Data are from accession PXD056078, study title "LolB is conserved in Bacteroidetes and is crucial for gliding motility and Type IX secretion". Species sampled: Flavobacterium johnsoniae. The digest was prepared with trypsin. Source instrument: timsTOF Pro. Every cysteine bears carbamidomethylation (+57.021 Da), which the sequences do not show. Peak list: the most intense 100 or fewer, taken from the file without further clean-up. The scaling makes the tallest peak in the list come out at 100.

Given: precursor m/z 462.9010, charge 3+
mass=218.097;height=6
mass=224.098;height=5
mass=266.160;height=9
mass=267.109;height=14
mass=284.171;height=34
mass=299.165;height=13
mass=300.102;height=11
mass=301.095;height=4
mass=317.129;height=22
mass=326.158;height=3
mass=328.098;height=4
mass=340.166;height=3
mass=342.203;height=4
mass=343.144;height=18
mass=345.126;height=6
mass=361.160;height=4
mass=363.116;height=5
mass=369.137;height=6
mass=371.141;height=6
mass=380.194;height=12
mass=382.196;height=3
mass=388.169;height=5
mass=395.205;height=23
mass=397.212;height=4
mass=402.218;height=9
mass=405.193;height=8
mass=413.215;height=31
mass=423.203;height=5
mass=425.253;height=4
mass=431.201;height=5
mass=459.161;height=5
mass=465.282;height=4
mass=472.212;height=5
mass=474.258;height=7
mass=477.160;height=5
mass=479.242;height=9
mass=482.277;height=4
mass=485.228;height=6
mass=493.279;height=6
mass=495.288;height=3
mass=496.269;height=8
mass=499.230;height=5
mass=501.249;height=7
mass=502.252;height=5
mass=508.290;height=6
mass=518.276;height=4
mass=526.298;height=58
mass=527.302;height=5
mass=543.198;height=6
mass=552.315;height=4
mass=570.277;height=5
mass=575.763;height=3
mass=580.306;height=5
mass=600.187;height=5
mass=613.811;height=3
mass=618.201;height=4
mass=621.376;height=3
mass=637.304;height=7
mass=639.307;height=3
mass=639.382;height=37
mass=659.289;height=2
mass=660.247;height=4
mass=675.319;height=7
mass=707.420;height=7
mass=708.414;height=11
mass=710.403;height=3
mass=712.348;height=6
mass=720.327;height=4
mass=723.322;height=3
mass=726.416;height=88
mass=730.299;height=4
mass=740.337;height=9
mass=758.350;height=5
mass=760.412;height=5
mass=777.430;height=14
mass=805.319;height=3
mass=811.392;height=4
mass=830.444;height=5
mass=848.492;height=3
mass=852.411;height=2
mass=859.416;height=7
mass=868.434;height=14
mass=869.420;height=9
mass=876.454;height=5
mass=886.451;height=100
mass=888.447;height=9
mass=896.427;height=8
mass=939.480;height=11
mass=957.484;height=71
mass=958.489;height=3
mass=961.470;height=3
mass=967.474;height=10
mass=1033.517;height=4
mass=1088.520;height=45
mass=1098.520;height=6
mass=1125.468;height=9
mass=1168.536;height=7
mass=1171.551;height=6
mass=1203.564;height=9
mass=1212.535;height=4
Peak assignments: 266.160 = y2-H2O, 267.109 = int. EH, 284.171 = y2, 317.129 = int. ANM, 363.116 = int. MAC, 380.194 = int. IEH, 395.205 = y3-H2O, 413.215 = y3, 477.160 = int. NMAC, 479.242 = y8++, 493.279 = int. LIEH, 501.249 = b5, 508.290 = y4-H2O, 526.298 = y4, 527.302 = y4 isotope, 621.376 = y5-H2O, 637.304 = y11++, 639.382 = y5, 726.416 = y6, 730.299 = b7-H2O, 868.434 = y7-H2O, 869.420 = y7-NH3, 886.451 = y7, 939.480 = y8-H2O, 957.484 = y8, 958.489 = y8 isotope, 1088.520 = y9
Top candidate: LANMACSLIEHK
Chance of being right: 0.99
Mods: only the fixed ones
Calculated mass: 1385.6795 Da
Matched intensity: 61%
Cleavages seen: 9 of 11
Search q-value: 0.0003
Protein: Large ribosomal subunit protein bL17 (rplQ, A5FN14)
Residues: 21-32
Neutral mass: 1385.681 Da
Termini: one end was not made by the enzyme
Order taken from the database: A2-N3, H11-K12